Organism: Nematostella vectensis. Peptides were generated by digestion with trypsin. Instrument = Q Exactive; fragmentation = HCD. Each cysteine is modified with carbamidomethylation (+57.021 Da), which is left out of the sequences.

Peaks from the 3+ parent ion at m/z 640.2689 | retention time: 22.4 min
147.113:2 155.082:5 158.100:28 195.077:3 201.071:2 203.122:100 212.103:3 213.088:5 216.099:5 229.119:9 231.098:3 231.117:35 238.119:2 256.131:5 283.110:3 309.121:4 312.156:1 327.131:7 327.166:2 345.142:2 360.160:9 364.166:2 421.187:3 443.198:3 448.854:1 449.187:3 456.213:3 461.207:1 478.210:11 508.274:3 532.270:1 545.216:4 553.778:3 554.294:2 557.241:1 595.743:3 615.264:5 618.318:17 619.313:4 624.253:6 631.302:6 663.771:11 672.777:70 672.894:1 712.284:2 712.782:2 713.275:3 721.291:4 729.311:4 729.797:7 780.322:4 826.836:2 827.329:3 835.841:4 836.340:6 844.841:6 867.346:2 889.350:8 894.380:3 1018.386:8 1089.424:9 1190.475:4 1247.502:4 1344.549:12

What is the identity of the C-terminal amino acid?
Lysine, i.e. K.

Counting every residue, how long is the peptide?
Residue count: 18.

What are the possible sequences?
  MVETNPGTAECNHGGCGK (99%)

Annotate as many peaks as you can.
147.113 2 y1
155.082 5 internal PG
158.100 28 unassigned
195.077 3 unassigned
201.071 2 unassigned
203.122 100 a2
212.103 3 internal NP
213.088 5 unassigned
216.099 5 internal TN
229.119 9 internal VE
231.098 3 y5-17^2
231.117 35 b2
238.119 2 internal PGT-18
256.131 5 internal PGT
283.110 3 unassigned
309.121 4 unassigned
312.156 1 unassigned
327.131 7 internal ETN-18
327.166 2 internal PGTA
345.142 2 internal ETN
360.160 9 b3
364.166 2 y3
421.187 3 y4
443.198 3 b4-18
448.854 1 unassigned
449.187 3 unassigned
456.213 3 internal PGTAE
461.207 1 b4
478.210 11 y5
508.274 3 unassigned
532.270 1 unassigned
545.216 4 y10^2
553.778 3 unassigned
554.294 2 unassigned
557.241 1 b5-18
595.743 3 y11^2
615.264 5 y6
618.318 17 unassigned
619.313 4 unassigned
624.253 6 y12^2
631.302 6 unassigned
663.771 11 y13-18^2
672.777 70 y13^2
672.894 1 unassigned
712.284 2 unassigned
712.782 2 b13-17^2
713.275 3 unassigned
721.291 4 b13^2
729.311 4 unassigned
729.797 7 y14^2
780.322 4 y15^2
826.836 2 unassigned
827.329 3 unassigned
835.841 4 y16-18^2
836.340 6 y16-17^2
844.841 6 y16^2
867.346 2 unassigned
889.350 8 y8
894.380 3 y17^2
1018.386 8 y9
1089.424 9 y10
1190.475 4 b11
1247.502 4 y12
1344.549 12 y13

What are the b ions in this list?
b2, b3, b4, b11 and b13.

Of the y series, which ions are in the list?
y1, y3, y4, y5, y6, y8, y9, y10, y11, y12, y13, y14, y15, y16 and y17.